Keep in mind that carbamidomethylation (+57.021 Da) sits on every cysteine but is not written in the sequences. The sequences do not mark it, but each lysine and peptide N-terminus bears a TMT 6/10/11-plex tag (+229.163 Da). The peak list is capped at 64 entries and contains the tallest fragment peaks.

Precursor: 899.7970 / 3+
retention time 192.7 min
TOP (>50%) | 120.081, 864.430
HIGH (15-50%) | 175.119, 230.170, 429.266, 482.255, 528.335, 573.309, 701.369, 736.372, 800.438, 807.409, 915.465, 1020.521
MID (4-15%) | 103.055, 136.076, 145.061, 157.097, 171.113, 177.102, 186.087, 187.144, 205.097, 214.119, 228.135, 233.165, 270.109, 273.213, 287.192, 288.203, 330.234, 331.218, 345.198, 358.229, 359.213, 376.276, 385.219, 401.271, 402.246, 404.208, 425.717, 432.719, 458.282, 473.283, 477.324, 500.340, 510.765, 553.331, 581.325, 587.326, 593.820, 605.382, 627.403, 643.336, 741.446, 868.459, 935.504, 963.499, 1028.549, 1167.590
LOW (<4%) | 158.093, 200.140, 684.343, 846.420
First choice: EVDYAGVGFLGGSSTIDVNNANIR, 0.99
Modifications: only the fixed ones
Formula: C114[13C]4H186N31[15N]O40
Calculated mass: 2696.3609 Da
Share of listed intensity explained: 69%
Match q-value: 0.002
Peptide ends: one end was not made by the enzyme
Peak identities: 120.081 = immonium F; 136.076 = immonium Y; 145.061 = int GS; 157.097 = int GV; 158.093 = y_1-NH3+; 171.113 = int LG; 175.119 = y_1+; 177.102 = int GF-CO; 186.087 = int NA; 200.140 = int NI-CO; 205.097 = int GF; 214.119 = int VN; 228.135 = int NI; 230.170 = cleaved tag; 288.203 = y_2+; 331.218 = a_1+; 359.213 = b_1+; 385.219 = y_3-NH3+; 402.246 = y_3+; 458.282 = b_2+; 473.283 = y_4+; 573.309 = b_3+; 587.326 = y_5+; 684.343 = y_6-NH3+; 701.369 = y_6+; 736.372 = b_4+; 800.438 = y_7+; 807.409 = b_5+; 846.420 = b_6-H2O+; 864.430 = b_6+; 915.465 = y_8+; 935.504 = a_7+; 963.499 = b_7+; 1020.521 = b_8+; 1028.549 = y_9+; 1167.590 = b_9+

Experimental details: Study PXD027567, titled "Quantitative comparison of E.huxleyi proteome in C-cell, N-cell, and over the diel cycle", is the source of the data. Source species: Emiliania huxleyi. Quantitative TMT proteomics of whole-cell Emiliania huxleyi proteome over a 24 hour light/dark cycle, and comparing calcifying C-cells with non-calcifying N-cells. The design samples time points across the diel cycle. Proteins were proteolysed with trypsin. Instrument: Q Exactive HF; fragmentation: HCD.